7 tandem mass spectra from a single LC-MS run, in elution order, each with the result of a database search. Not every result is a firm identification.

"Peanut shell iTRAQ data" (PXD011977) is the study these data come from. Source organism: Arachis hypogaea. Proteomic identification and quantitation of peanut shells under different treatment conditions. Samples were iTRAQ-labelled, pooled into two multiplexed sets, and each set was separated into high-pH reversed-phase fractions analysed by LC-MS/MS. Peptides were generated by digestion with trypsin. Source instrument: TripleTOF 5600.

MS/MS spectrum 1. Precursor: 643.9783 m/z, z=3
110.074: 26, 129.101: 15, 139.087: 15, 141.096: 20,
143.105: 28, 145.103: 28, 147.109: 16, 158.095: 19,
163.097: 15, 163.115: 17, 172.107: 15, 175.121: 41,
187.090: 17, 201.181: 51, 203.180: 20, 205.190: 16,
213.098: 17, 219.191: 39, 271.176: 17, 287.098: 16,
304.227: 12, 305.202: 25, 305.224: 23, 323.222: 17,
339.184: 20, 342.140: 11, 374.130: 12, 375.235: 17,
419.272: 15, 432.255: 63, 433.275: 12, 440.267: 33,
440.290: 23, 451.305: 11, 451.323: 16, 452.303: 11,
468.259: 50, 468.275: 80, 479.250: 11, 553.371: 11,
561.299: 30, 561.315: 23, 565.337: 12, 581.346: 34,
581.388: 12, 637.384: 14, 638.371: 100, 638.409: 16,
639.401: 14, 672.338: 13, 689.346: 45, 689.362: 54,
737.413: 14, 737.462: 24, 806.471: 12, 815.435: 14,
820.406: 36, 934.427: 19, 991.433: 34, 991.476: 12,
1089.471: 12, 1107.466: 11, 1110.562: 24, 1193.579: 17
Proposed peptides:
#1 (+304.21)-YLGVSN(+0.98)GNMQEGSLR	90%
Mods: an iTRAQ 8-plex tag on the N-terminus and deamidation on N6
Calculated mass: 1928.9569 Da
Protein: Glutamyl-tRNA(Gln) amidotransferase subunit B, chloroplastic/mitochondrial (GATB, A0A445DNI1)
Fragment ions: 175.12 (y1) | 375.24 (y3) | 432.26 (y4) | 561.30 (y5) | 689.36 (y6) | 820.41 (y7) | 934.43 (y8) | 991.48 (y9) | 468.28 (b1) | 581.35 (b2) | 638.37 (b3) | 737.46 (b4) | 1110.56 (b8) | 158.10 (y1-NH3) | 271.18 (y2-NH3) | 672.34 (y6-NH3) | 1089.47 (y10-NH3) | 806.47 (b5-H2O) | 440.29 (a1) | 553.37 (a2) | 287.10 (int. N(+0.98)GN) | 374.13 (int. SN(+0.98)GN)

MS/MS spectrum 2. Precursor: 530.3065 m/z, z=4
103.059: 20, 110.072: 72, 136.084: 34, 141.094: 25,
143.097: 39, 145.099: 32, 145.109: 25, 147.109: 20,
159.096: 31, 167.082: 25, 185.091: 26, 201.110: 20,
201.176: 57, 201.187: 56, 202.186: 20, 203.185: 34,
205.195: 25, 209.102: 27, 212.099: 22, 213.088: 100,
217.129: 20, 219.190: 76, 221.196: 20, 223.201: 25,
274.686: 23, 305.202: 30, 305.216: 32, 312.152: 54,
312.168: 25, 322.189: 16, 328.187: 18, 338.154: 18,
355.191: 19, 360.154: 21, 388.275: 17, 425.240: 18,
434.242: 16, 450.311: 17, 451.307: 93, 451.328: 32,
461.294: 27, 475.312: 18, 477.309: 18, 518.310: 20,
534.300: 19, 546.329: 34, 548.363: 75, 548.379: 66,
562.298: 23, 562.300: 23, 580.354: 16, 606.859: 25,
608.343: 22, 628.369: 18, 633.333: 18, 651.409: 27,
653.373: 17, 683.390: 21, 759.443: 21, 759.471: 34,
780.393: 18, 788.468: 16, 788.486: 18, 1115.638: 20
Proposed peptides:
#1 FPDVIHAFK(+304.21)PNPK(+304.21)	80%
Fragment ions: 451.33 (y1) | 548.36 (y2) | 274.69 (y2^2) | 759.47 (y4) | 360.15 (b3) | 355.19 (b6^2) | 780.39 (b7) | 217.13 (a2) | 110.07 (immonium H) | 305.22 (whole tag)

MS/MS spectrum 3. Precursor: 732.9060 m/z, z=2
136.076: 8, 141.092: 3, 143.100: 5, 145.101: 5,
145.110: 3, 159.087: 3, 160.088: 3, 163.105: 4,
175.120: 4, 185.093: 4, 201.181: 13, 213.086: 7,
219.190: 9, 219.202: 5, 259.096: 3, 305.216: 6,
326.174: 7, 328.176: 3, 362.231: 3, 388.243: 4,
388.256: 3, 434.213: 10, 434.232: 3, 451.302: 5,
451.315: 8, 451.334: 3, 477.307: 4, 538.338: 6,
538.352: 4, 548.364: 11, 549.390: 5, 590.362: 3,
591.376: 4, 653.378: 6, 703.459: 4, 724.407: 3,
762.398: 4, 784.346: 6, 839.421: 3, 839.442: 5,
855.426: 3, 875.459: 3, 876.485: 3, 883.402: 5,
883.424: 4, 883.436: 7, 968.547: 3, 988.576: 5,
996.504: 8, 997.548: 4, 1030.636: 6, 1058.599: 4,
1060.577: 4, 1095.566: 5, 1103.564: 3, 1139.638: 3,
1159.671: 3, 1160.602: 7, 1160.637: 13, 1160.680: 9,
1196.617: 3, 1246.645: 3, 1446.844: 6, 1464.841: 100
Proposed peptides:
#1 (+304.21)-TALLVIDMQR at M+1	45%
#2 (+304.21)-TALLVIDMQ(+0.98)R	25%
A deamidated peptide is hard to tell from a heavier isotope of the unmodified one.
Fragment ions for the first candidate: 175.12 (y1) | 434.21 (y3) | 1058.60 (y9) | 477.31 (b2) | 590.36 (b3) | 703.46 (b4) | 1030.64 (b7) | 591.38 (b3 M+1)

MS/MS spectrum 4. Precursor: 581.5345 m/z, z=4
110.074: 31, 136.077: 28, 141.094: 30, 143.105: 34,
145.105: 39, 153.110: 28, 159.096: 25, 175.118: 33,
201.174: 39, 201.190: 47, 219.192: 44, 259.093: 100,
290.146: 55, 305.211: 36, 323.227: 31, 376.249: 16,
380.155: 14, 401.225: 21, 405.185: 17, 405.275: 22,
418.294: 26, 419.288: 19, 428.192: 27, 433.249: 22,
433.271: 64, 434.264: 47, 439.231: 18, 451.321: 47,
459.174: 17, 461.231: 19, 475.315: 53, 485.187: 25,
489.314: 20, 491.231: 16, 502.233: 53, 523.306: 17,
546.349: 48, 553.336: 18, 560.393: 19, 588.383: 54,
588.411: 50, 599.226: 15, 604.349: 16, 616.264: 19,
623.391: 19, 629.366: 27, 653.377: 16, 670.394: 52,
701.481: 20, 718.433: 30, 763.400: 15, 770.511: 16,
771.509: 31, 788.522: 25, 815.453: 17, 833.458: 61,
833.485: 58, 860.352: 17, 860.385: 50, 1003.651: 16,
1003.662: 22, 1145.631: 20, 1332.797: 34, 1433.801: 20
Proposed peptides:
#1 (+304.21)-QLTADLEAAGSTPFNPDDR at M+1	99%
Mods: an iTRAQ 8-plex tag on the N-terminus
Calculated mass: 2321.1442 Da
Fragment ions: 175.12 (y1) | 290.15 (y2) | 502.23 (y4) | 616.26 (y5) | 860.39 (y7) | 433.27 (b1) | 546.35 (b2) | 718.43 (b4) | 833.46 (b5) | 485.19 (y4-NH3) | 599.23 (y5-NH3) | 815.45 (b5-H2O) | 405.28 (a1) | 305.21 (whole tag)

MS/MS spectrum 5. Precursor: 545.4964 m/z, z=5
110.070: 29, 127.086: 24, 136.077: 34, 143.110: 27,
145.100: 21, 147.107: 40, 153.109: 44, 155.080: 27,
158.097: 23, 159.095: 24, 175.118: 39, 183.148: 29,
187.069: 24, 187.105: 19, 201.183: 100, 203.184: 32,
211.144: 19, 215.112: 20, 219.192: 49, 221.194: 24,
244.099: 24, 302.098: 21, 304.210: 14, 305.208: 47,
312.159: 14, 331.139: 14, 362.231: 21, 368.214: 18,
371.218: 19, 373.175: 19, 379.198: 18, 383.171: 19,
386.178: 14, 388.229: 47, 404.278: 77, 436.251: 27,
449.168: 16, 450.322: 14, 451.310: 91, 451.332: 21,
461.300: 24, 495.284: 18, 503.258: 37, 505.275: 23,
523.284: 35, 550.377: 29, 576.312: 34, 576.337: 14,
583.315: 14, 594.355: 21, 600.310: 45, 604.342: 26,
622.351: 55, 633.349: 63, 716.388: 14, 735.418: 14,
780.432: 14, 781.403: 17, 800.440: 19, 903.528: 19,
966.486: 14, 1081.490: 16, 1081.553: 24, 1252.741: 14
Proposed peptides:
#1 (+304.21)-VGDGFGEDVVQGPLINEAAVK(+304.21) at M+1	80%
#2 (+304.21)-VGDGFGEDVVQGPLIN(+0.98)EAAVK(+304.21)	10%
A deamidated peptide is hard to tell from a heavier isotope of the unmodified one.
Protein: Succinate-semialdehyde dehydrogenase (Ahy_A07g035935, A0A445CEU3)
Fragment ions for the first candidate: 451.31 (y1) | 550.38 (y2) | 404.28 (b1) | 461.30 (b2) | 576.34 (b3) | 633.35 (b4) | 780.43 (b5) | 966.49 (b7) | 1081.49 (b8) | 305.21 (whole tag)

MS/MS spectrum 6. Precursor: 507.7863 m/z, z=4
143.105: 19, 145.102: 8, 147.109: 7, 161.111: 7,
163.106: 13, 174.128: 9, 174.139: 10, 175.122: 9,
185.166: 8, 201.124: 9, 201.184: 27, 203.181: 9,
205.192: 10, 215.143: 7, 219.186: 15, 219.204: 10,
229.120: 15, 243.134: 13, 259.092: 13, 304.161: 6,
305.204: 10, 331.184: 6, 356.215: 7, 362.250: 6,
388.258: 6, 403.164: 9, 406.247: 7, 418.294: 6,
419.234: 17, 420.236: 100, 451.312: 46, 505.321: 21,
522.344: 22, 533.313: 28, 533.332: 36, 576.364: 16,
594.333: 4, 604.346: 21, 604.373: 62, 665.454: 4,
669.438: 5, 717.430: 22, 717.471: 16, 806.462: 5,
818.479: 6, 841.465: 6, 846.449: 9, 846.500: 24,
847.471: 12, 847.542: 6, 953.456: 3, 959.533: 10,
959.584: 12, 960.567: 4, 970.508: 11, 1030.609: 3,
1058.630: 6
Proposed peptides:
#1 (+304.21)-DLALELVEN(+0.98)GFAK(+304.21)	75%
#2 (+304.21)-DLALELVENGFAK(+304.21) at M+1	15%
A deamidated peptide is hard to tell from a heavier isotope of the unmodified one.
Fragment ions for the first candidate: 451.31 (y1) | 522.34 (y2) | 669.44 (y3) | 841.47 (y5) | 970.51 (y6) | 420.24 (b1) | 533.33 (b2) | 604.37 (b3) | 717.43 (b4) | 846.50 (b5) | 959.58 (b6) | 1058.63 (b7) | 953.46 (y6-NH3) | 505.32 (a2) | 576.36 (a3) | 818.48 (a5) | 201.12 (int. VE-CO) | 229.12 (int. VE) | 243.13 (int. LE) | 356.22 (int. LEL)

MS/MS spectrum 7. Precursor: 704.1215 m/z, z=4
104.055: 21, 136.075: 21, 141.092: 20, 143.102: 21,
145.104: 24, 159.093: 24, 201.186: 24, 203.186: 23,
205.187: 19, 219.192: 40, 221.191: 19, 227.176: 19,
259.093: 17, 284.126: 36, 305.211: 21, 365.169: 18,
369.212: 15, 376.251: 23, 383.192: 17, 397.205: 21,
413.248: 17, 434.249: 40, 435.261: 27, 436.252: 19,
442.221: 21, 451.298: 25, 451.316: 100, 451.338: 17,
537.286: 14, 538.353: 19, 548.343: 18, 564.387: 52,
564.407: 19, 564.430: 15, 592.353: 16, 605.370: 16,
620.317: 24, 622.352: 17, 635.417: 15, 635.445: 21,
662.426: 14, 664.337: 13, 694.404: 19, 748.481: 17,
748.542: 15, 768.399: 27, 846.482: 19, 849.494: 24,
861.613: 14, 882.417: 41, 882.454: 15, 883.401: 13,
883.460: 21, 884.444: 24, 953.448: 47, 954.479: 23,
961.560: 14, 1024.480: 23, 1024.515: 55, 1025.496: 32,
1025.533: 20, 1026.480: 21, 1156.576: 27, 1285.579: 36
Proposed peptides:
#1 (+304.21)-EWFDAAMEVGNPDALLLALK(+304.21) at M+2	70%
#2 (+304.21)-EWFDAAMEVGN(+0.98)PDALLLALK(+304.21) at M+1	25%
A deamidated peptide is hard to tell from a heavier isotope of the unmodified one.
Fragment ions for the first candidate: 451.32 (y1) | 564.41 (y2) | 635.45 (y3) | 748.54 (y4) | 861.61 (y5) | 434.25 (b1) | 620.32 (b2) | 882.42 (b4) | 953.45 (b5) | 1024.52 (b6) | 592.35 (a2) | 284.13 (int. PDA) | 397.21 (int. PDAL) | 104.06 (immonium M) | 159.09 (immonium W) | 305.21 (whole tag) | 1025.53 (b6 M+1)